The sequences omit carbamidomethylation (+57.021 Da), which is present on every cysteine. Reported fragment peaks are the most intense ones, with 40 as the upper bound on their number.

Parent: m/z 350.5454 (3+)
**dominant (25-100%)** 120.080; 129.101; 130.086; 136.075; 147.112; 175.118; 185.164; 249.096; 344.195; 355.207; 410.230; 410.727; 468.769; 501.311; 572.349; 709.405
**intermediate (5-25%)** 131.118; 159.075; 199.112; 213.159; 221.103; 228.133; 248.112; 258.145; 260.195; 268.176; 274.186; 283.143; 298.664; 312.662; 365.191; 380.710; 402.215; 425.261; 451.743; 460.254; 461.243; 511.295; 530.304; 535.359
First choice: LVQHANIVR
Match confidence: high, 99%
Modified residues: none | Theoretical neutral mass: 1048.6142 Da | Bond coverage: 7 of 8 | Source protein: SNF-related serine/threonine-protein kinase (CELE_ZK524.4, G5EFV2) | Location: 80-88 | Protein's organism: Caenorhabditis elegans | Measured neutral mass: 1048.614 Da
Peak annotations: y1 175.118; a2 185.164; b2 213.159; y2 274.186; y6^2 355.207; int(VQH) 365.191; y7-NH3^2 410.727; y8-NH3^2 460.254; b4-NH3 461.243; y8^2 468.769; y4 501.311; y5 572.349; y6 709.405

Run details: The sample was sourced from Caenorhabditis elegans. Conditions of this sample: material: embryos; treatment: heat stress (26 °C); extract: GFP-Trap immunoprecipitation. Cleavage enzyme: trypsin. The instrument was Orbitrap Exploris 480, and the fragmentation method was HCD.